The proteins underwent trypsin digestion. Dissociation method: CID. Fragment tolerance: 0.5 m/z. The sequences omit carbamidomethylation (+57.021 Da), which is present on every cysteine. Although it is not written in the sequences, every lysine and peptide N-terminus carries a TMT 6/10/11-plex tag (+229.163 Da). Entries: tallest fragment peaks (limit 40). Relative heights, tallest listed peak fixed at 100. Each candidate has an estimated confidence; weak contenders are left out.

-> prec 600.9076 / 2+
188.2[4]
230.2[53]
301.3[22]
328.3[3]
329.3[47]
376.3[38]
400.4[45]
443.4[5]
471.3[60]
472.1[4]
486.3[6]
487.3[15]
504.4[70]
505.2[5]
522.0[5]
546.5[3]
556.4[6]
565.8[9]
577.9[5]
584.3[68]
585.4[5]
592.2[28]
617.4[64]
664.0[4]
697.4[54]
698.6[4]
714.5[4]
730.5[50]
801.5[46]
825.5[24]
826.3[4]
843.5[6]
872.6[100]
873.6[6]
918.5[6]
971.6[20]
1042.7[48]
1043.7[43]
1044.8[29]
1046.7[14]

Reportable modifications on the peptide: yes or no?
No, none.

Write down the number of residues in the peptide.
A total of 7 residues.

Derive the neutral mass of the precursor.
1199.801 Da, where the mass equals 2 times (m/z − 1.00728).

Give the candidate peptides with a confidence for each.
- VAALIQK (prob. 90%)

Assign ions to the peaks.
872.6 y(6); 504.4 y(2); 584.3 b(4); 617.4 y(3); 471.3 b(3); 697.4 b(5); 730.5 y(4); 329.3 b(1); 801.5 y(5); 400.4 b(2); 376.3 y(1); 592.2 parent-H2O²⁺; 825.5 b(6); 301.3 a(1); 487.3 y(2)-NH3; 556.4 a(4); 873.6 y(6) M+1; 486.3 y(2)-H2O; 585.4 b(4) M+1; 505.2 y(2) M+1; 443.4 a(3); 698.6 b(5) M+1